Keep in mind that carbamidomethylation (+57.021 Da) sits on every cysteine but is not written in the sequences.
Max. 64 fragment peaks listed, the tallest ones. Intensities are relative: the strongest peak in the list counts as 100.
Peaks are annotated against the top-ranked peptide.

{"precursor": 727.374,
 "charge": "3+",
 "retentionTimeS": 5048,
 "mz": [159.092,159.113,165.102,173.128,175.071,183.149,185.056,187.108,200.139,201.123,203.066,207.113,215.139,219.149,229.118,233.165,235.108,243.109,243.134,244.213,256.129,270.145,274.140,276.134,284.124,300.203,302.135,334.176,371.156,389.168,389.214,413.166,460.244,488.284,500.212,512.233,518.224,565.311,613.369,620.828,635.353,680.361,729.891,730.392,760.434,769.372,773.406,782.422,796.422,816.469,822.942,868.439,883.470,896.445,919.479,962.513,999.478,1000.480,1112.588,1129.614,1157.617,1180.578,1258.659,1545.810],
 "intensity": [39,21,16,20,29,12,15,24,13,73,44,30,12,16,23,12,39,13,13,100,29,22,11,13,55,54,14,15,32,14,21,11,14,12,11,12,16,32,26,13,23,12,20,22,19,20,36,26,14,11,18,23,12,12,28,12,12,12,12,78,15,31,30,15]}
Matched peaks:
389.214 y3
488.284 y4
635.353 y5
782.422 y6
919.479 y7
460.244 y7^2
1129.614 y9
565.311 y9^2
1258.659 y10
729.891 y12^2
1545.810 y13
773.406 y13^2
822.942 y14^2
203.066 b2
302.135 b3
389.168 b4
896.445 b16^2
1112.588 y9-17
620.828 y10-18^2
185.056 b2-18
284.124 b3-18
371.156 b4-18
518.224 b5-18
175.071 a2
274.140 a3
159.113 internal-SV-28
173.128 internal-SI-28
187.108 internal-SV
201.123 internal-SI
207.113 internal-SF-28
215.139 internal-IE-28
235.108 internal-SF
243.109 internal-NQ
243.134 internal-IE
334.176 internal-VSF
730.392 y12^2 M+1
Call: DSVSFVSSIEPIHFFVNQK, probability 0.99
Modifications: none
Molecular formula: C101H150N24O30
Intensity explained: 60%
Cleavages seen: 13 of 18
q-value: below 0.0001
Species: Entamoeba histolytica

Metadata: The sample was taken from Entamoeba histolytica HM-1:IMSS. The sample: strain: HM-1:IMSS; material: trophozoites; genotype: empty vector (pEhEx-HA mock); treatment: DSP crosslinking; medium: BIS medium; extract: anti-HA co-immunoprecipitation eluate. Cleaved with trypsin. Mass spectrometer: Orbitrap Fusion Lumos.